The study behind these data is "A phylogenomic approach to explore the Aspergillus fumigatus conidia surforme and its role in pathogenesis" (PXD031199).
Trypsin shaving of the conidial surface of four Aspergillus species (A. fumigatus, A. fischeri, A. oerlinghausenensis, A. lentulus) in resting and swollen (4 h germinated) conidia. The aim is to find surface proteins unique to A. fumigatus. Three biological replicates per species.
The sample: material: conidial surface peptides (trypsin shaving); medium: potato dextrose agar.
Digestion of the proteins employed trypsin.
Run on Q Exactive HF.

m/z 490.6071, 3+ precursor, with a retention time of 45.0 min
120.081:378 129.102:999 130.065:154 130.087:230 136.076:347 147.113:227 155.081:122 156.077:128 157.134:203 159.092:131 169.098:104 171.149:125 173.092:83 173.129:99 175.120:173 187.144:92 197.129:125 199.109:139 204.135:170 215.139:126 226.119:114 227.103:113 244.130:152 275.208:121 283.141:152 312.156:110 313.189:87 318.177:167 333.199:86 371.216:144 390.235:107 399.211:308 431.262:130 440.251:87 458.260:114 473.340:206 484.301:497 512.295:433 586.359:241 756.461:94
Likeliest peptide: NRGAIPESTILNGK - 90%
Mods: none
Chemical formula: C62H108N20O21
Calculated mass: 1468.7998 Da
Precursor mass error: -0.2 ppm
Cleavages seen: 6 of 13
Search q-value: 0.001
Residues whose order the peaks leave open: N1-A4, P6-I10
Peak labels: 129.102: y1-H2O, 130.087: y1-NH3, 147.113: y1, 156.077: b3-NH3++, 204.135: y2, 318.177: y3, 371.216: a4, 399.211: b4, 431.262: y4, 484.301: a5, 512.295: b5